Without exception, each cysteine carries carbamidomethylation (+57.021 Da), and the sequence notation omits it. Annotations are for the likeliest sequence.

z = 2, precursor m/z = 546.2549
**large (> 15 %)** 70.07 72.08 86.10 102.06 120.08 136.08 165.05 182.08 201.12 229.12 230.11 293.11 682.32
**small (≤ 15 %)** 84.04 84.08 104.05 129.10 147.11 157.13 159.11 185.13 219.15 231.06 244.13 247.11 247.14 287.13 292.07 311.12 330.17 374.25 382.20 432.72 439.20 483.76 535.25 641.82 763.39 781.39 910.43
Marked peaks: 182.08 -> y1+ +Y, 311.12 -> y2+ +E, 244.13 -> b2+ +KD, 535.25 -> b5+ +SGF, 682.32 -> b6+ +F, 781.39 -> b7+ +V, 910.43 -> b8+ +E, 293.11 -> y2-H2O+, 201.12 -> int(VE-CO), 219.15 -> int(FV-CO), 229.12 -> int(VE), 247.14 -> int(FV), 439.20 -> int(SGFF), 72.08 -> Imm-V, 84.04 -> Imm-E-H2O, 84.08 -> Imm-K-NH3, 102.06 -> Imm-E, 120.08 -> Imm-F, 136.08 -> Imm-Y
Match: KDSGFFVEY
Assignment confidence: 0.99
Other possibilities: n/a
Precursor error: -1.7 ppm
Share of listed intensity explained: 66%
Backbone bonds with an ion: 5 of 8
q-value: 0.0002
Protein match: Phosphotransferase (CNAG_05480, J9VWU8)
Taxon: Cryptococcus neoformans
Residues the ladder does not order: K1-D2, S3-F5

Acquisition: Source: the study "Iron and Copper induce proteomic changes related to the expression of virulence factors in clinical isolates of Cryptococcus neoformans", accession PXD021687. Sample origin: Cryptococcus neoformans VNI. Conditions of this sample: strain: clinical isolate 2807 (VNI); material: cytoplasmic protein extract of yeast cells; medium: minimal medium. Protein cleavage by trypsin. Acquired on Q Exactive HF.